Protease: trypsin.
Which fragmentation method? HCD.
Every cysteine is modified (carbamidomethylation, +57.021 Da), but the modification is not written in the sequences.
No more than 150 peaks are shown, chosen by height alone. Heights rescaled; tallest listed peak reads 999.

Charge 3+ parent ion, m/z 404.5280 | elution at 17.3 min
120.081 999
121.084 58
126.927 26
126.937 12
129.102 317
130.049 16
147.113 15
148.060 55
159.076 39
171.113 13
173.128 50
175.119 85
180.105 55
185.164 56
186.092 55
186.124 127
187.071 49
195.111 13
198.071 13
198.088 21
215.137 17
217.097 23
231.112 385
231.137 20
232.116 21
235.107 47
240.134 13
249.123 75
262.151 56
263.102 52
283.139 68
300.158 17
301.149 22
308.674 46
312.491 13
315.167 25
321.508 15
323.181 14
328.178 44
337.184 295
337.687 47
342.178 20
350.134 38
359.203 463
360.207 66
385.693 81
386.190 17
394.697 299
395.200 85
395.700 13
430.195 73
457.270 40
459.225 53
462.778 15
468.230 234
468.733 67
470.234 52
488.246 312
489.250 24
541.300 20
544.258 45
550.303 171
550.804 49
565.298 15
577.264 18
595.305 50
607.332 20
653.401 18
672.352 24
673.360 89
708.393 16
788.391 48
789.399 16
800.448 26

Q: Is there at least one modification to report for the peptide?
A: No, there is none to report.

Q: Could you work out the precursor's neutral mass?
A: In daltons, 1210.562, from (m/z − 1.00728) × 3.

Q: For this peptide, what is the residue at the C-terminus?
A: Arginine [R].

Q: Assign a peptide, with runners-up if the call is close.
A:
- EFFDGKEPSR (confidence 0.99)

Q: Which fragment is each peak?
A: y1+ +R 175.119; y2+ +S 262.151; y3+ +P 359.203; y3++ 180.105; y4+ +E 488.246; y5++ +K 308.674; y6+ +G 673.360; y6++ 337.184; y7+ +D 788.391; y7++ 394.697; y8++ +F 468.230; y8+++ 312.491; y3-NH3+ 342.178; y4-H2O+ 470.234; y5-NH3++ 300.158; y6-H2O++ 328.178; y7-H2O++ 385.693; y8-H2O++ 459.225; a2+ 249.123; int. GK 186.124; int. FD-CO 235.107; int. FD 263.102; int. DGK 301.149; int. GKE 315.167; int. DGKE 430.195; imm(F) 120.081; imm(F) 13C 121.084; y6++ 13C 337.687; y3+ 13C 360.207; y7++ 13C 395.200; y7++ 13C2 395.700; y8++ 13C 468.733; y4+ 13C 489.250; y7+ 13C 789.399